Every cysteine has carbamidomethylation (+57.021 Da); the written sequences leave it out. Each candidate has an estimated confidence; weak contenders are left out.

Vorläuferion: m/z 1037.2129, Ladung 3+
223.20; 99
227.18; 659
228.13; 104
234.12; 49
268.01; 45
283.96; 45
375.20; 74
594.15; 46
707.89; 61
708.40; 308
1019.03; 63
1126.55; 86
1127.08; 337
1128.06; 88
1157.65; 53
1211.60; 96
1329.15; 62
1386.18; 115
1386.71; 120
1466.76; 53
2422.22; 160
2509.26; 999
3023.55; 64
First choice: ILLNFSGITDLYTEDAVLDACREILVR - uncertain
Neutral mass: 3108.617 Da
Interpreted peaks:
b2	227.18
internal LN	228.13
internal LNF	375.20
y12 2+	707.89
y19 2+	1126.55
y21 2+	1211.60
y21	2422.22
y22	2509.26

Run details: organism=Nitrososphaera viennensis EN76. The sample: strain: EN76; material: cells; treatment: copper limitation (TETA chelator); time: 13 days; extract: TRIzol protein extract. Cleaved with trypsin. Instrument of acquisition: Q Exactive Plus. Where isotope peaks gave a fragment's charge, it was converted to its singly charged m/z.